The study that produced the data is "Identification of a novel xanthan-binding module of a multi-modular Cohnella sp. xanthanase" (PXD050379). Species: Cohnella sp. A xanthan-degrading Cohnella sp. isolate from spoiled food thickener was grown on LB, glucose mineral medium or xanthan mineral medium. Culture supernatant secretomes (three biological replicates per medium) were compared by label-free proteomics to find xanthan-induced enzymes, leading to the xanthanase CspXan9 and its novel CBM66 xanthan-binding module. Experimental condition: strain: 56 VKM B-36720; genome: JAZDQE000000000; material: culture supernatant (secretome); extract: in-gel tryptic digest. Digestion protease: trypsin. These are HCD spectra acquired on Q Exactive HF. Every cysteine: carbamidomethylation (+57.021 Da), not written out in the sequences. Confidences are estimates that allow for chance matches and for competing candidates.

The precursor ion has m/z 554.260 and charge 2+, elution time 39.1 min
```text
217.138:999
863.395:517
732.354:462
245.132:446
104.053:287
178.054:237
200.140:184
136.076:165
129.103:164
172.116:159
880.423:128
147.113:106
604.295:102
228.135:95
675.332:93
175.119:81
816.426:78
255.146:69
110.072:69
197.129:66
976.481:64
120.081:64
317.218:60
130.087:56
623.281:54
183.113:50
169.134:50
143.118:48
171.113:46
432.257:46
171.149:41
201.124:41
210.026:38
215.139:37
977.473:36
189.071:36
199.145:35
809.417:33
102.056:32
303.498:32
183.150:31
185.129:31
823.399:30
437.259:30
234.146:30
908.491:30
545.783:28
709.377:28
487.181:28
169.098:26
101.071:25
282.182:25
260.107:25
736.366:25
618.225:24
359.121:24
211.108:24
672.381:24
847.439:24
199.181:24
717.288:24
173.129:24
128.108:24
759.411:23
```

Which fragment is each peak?
y(1) at 147.113, y(3) at 317.218, y(6) at 604.295, y(7) at 675.332, y(8) at 732.354, y(9) at 863.395, y(10) at 976.481, b(2) at 245.132, y(1)-H2O at 129.103, y(1)-NH3 at 130.087, a(2) at 217.138, internal-AV-CO at 143.118, internal-AV at 171.113, internal-MG at 189.071, internal-MGA at 260.107, internal-AGDD at 359.121, immonium M at 104.053

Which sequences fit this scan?
  MLMGAGDDAVK (confidence 0.90)